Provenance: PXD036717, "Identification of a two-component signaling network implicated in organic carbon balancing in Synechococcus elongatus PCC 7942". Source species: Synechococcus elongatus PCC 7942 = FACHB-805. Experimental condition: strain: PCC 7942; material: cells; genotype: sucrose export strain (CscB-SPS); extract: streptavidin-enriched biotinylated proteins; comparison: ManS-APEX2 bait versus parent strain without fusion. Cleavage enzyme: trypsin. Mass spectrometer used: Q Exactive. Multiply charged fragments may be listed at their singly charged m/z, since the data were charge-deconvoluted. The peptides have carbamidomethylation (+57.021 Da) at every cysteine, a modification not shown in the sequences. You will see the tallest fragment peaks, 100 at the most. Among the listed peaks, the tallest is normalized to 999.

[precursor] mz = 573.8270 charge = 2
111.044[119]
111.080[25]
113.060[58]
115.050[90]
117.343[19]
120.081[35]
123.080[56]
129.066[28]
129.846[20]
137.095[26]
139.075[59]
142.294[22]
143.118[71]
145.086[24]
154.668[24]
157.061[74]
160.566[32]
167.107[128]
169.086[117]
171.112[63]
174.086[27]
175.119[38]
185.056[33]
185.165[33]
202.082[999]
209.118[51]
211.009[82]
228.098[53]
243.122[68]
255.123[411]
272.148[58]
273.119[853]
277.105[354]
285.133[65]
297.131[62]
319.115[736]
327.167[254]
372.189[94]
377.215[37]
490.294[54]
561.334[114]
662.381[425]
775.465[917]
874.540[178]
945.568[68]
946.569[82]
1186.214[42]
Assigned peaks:
175.119,y1
377.215,y3
490.294,y4
561.334,y5
662.381,y6
775.465,y7
874.540,y8
945.568,y9
202.082,b2
273.119,b3
372.189,b4
185.056,b2-17
174.086,a2
143.118,int AV-28
171.112,int AV
Possible identities: {"SNAVLTALTTR": "99%"}
Modifications: none
Chemical formula: C48H87N15O17
Theoretical neutral mass: 1145.6404 Da
Error: -0.9 ppm
Matched intensity: 55%
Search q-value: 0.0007
Order taken from the database: S1-N2